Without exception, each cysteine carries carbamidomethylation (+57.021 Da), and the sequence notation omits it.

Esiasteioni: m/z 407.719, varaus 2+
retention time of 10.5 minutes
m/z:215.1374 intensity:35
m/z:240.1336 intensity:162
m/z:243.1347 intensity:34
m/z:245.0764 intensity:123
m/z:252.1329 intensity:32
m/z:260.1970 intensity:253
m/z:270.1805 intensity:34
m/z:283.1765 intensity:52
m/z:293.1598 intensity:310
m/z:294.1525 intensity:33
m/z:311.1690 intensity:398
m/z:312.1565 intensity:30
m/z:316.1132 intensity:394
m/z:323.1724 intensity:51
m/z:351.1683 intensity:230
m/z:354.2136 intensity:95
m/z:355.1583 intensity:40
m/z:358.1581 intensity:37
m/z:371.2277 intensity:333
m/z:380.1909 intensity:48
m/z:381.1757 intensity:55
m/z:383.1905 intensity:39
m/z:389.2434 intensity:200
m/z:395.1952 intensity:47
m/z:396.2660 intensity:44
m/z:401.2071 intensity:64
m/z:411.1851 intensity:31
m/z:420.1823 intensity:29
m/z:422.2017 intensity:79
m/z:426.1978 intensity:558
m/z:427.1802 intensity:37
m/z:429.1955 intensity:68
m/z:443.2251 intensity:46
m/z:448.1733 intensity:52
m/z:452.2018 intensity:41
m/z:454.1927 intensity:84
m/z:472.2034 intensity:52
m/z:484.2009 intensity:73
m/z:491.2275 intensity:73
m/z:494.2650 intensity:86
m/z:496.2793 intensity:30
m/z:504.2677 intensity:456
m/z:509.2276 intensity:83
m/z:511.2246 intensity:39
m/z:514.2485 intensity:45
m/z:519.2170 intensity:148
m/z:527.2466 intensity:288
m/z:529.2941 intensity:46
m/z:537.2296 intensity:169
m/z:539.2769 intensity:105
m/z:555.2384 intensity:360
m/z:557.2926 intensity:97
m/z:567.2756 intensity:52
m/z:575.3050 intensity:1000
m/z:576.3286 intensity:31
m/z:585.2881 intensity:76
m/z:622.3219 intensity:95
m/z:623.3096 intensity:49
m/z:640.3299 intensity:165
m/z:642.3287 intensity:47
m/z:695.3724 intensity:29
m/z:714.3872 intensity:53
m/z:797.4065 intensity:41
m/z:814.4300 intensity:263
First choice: [Glu->pyro-Glu]-EKADELK, 45%
Neutral mass: 813.423 Da
Explained peaks:
m/z:215.1374 intensity:35 ion:int(EL-CO)
m/z:240.1336 intensity:162 ion:b2
m/z:243.1347 intensity:34 ion:int(EL)
m/z:245.0764 intensity:123 ion:int(DE)
m/z:252.1329 intensity:32 ion:unassigned
m/z:260.1970 intensity:253 ion:y2
m/z:270.1805 intensity:34 ion:unassigned
m/z:283.1765 intensity:52 ion:a3
m/z:293.1598 intensity:310 ion:b3-H2O
m/z:294.1525 intensity:33 ion:unassigned
m/z:311.1690 intensity:398 ion:b3
m/z:312.1565 intensity:30 ion:unassigned
m/z:316.1132 intensity:394 ion:int(ADE)
m/z:323.1724 intensity:51 ion:unassigned
m/z:351.1683 intensity:230 ion:unassigned
m/z:354.2136 intensity:95 ion:unassigned
m/z:355.1583 intensity:40 ion:unassigned
m/z:358.1581 intensity:37 ion:int(DEL)
m/z:371.2277 intensity:333 ion:y3-H2O
m/z:380.1909 intensity:48 ion:unassigned
m/z:381.1757 intensity:55 ion:unassigned
m/z:383.1905 intensity:39 ion:unassigned
m/z:389.2434 intensity:200 ion:y3
m/z:395.1952 intensity:47 ion:unassigned
m/z:396.2660 intensity:44 ion:unassigned
m/z:401.2071 intensity:64 ion:unassigned
m/z:411.1851 intensity:31 ion:unassigned
m/z:420.1823 intensity:29 ion:unassigned
m/z:422.2017 intensity:79 ion:unassigned
m/z:426.1978 intensity:558 ion:b4
m/z:427.1802 intensity:37 ion:unassigned
m/z:429.1955 intensity:68 ion:int(ADEL)
m/z:443.2251 intensity:46 ion:unassigned
m/z:448.1733 intensity:52 ion:unassigned
m/z:452.2018 intensity:41 ion:unassigned
m/z:454.1927 intensity:84 ion:unassigned
m/z:472.2034 intensity:52 ion:unassigned
m/z:484.2009 intensity:73 ion:unassigned
m/z:491.2275 intensity:73 ion:unassigned
m/z:494.2650 intensity:86 ion:unassigned
m/z:496.2793 intensity:30 ion:unassigned
m/z:504.2677 intensity:456 ion:y4
m/z:509.2276 intensity:83 ion:unassigned
m/z:511.2246 intensity:39 ion:unassigned
m/z:514.2485 intensity:45 ion:unassigned
m/z:519.2170 intensity:148 ion:unassigned
m/z:527.2466 intensity:288 ion:a5
m/z:529.2941 intensity:46 ion:unassigned
m/z:537.2296 intensity:169 ion:b5-H2O
m/z:539.2769 intensity:105 ion:unassigned
m/z:555.2384 intensity:360 ion:b5
m/z:557.2926 intensity:97 ion:y5-H2O
m/z:567.2756 intensity:52 ion:unassigned
m/z:575.3050 intensity:1000 ion:y5
m/z:576.3286 intensity:31 ion:unassigned
m/z:585.2881 intensity:76 ion:unassigned
m/z:622.3219 intensity:95 ion:unassigned
m/z:623.3096 intensity:49 ion:unassigned
m/z:640.3299 intensity:165 ion:unassigned
m/z:642.3287 intensity:47 ion:unassigned
m/z:695.3724 intensity:29 ion:unassigned
m/z:714.3872 intensity:53 ion:unassigned
m/z:797.4065 intensity:41 ion:unassigned
m/z:814.4300 intensity:263 ion:p

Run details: Taxon: Caulobacter vibrioides NA1000. The sample: strain: NA1000; material: whole cells. Proteins were subjected to digestion with trypsin. Mass spectrometer: timsTOF Pro.